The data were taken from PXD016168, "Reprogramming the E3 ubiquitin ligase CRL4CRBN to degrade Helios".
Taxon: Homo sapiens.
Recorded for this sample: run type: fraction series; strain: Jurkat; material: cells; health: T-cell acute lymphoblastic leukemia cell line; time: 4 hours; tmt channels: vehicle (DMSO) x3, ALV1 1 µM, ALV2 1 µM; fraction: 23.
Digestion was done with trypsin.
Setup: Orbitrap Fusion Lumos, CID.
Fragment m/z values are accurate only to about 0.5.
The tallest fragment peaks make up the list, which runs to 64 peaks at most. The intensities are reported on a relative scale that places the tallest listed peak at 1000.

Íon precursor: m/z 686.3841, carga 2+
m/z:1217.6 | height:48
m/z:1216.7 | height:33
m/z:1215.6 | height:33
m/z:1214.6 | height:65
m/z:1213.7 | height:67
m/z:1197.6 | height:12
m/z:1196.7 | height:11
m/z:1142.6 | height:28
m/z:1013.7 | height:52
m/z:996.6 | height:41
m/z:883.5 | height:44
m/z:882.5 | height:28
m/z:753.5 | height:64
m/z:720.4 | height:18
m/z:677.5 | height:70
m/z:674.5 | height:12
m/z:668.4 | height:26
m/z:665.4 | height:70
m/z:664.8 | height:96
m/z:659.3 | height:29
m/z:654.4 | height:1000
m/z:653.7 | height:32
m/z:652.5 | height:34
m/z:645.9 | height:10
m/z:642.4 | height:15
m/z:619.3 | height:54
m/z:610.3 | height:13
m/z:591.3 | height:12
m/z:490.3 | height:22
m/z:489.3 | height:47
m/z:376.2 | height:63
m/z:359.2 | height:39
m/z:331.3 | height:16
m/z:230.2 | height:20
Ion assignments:
| m/z | ion |
|---|---|
| 376.2 | y1 |
| 489.3 | y2 |
| 652.5 | y3 |
| 753.5 | y4 |
| 882.5 | y5 |
| 1013.7 | y6 |
| 359.2 | b1 |
| 490.3 | b2 |
| 619.3 | b3 |
| 720.4 | b4 |
| 883.5 | b5 |
| 331.3 | a1 |
| 677.5 | precursor-H2O²⁺ |
Assignment: (+229.16)-EMETYLK(+229.16), near certain, 99%
PTMs: a TMT 6/10/11-plex tag on the N-terminus and a TMT 6/10/11-plex tag on K7
Molecular formula: C56[13C]8H104N10[15N]2O18S
Calculated monoisotopic mass: 1370.7521 Da
Intensity explained: 25%
Backbone bonds with an ion: 6 of 6
From protein: Serine incorporator 3 (SERINC3, Q13530)
Protein positions: 60-66
Order taken from the database: none